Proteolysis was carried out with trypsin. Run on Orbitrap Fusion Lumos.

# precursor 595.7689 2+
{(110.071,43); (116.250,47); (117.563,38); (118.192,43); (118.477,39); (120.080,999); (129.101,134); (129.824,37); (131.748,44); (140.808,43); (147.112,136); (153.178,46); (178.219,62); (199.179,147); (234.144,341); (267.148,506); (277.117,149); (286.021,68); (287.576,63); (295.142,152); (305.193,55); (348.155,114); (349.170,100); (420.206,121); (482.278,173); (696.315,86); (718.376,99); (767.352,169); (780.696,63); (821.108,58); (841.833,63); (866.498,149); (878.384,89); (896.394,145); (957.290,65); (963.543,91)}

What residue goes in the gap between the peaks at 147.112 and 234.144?
The residue matching the gap of 87.032 is serine (S), residue mass 87.032.

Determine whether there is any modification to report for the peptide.
Yes (deamidation on N8).

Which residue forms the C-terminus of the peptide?
Lysine, symbol K.

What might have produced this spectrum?
- FFEAFEAN[Deamidated]SK, probability 0.99

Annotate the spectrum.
{"y1 +K": 147.112, "y2 +S": 234.144, "y3 +N[Deamidated]": 349.170, "y4 +A": 420.206, "y6 +FE": 696.315, "y7 +A": 767.352, "y8 +E": 896.394, "b2 +FF": 295.142, "y1-H2O": 129.101, "y8-H2O": 878.384, "a2": 267.148, "internal FE": 277.117, "internal FEA": 348.155, "immonium F": 120.080}

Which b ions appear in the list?
b2.

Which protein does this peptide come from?
Multifunctional fusion protein (secDF, A5FHP4), residues 131 to 140.